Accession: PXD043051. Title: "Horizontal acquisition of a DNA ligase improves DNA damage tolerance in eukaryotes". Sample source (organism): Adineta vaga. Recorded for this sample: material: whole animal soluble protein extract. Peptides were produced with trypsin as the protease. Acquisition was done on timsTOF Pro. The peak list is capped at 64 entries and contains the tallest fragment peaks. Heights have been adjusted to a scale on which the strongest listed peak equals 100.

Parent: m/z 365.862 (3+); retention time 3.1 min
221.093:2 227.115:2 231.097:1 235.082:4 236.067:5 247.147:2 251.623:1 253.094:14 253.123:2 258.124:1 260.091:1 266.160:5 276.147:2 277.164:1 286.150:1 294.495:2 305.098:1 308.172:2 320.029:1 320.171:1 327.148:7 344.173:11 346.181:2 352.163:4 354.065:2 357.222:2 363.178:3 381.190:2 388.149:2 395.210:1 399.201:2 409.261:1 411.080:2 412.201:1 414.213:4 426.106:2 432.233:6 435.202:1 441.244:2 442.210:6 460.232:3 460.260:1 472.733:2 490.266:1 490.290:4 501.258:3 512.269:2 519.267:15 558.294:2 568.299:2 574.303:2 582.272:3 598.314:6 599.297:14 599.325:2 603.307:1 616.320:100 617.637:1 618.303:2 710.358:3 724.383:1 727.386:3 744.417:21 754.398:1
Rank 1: VDHKPSAWR - very high, 99%
Modifications: none
Elemental formula: C49H74N16O13
Calculated mass: 1094.5621 Da
Intensity explained: 70%
Explained peaks: 251.623 -> y4-NH3²⁺ | 253.094 -> int. DH | 258.124 -> int. AW | 266.160 -> int. HK | 294.495 -> y7³⁺ | 344.173 -> y2-NH3 | 352.163 -> b3 | 381.190 -> int. DHK | 432.233 -> y3 | 441.244 -> y7²⁺ | 442.210 -> int. PSAW | 501.258 -> y4-H2O | 519.267 -> y4 | 598.314 -> y5-H2O | 599.297 -> y5-NH3 | 616.320 -> y5 | 727.386 -> y6-NH3 | 744.417 -> y6